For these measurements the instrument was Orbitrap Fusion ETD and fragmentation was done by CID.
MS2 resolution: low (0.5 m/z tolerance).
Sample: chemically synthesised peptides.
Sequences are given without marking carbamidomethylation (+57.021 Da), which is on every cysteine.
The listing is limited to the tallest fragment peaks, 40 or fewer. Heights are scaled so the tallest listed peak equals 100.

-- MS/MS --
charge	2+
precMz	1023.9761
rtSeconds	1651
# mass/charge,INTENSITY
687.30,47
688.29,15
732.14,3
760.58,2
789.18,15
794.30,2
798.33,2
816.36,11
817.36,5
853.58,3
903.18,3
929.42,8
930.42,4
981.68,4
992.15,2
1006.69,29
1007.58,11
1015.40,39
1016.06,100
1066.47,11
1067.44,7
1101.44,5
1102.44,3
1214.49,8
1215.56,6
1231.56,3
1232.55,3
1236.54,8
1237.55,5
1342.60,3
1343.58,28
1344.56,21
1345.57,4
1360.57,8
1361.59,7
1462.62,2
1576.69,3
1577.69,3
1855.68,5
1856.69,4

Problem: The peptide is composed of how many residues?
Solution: The peptide is 19 residues long.

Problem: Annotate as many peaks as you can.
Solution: 687.30 y6, 688.29 y6 13C, 760.58 y14(2+), 789.18 y15(2+), 794.30 b8-NH3, 798.33 y7-H2O, 816.36 y7, 817.36 y7 13C, 853.58 y16(2+), 929.42 y8, 930.42 y8 13C, 1015.40 prec-H2O(2+), 1066.47 y9, 1067.44 y9 13C, 1101.44 b11-NH3, 1102.44 b11-NH3 13C, 1214.49 b12-NH3, 1215.56 b12-NH3 13C, 1231.56 b12, 1232.55 b12 13C, 1236.54 y11, 1237.55 y11 13C, 1342.60 b13-H2O, 1343.58 b13-NH3, 1344.56 b13-NH3 13C, 1360.57 b13, 1361.59 b13 13C, 1462.62 y13, 1576.69 y15, 1577.69 y15 13C

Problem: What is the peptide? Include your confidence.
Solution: QNVEGGPEGLHLEPGNEDR
Chance of being right: 0.99
Competing matches: nothing close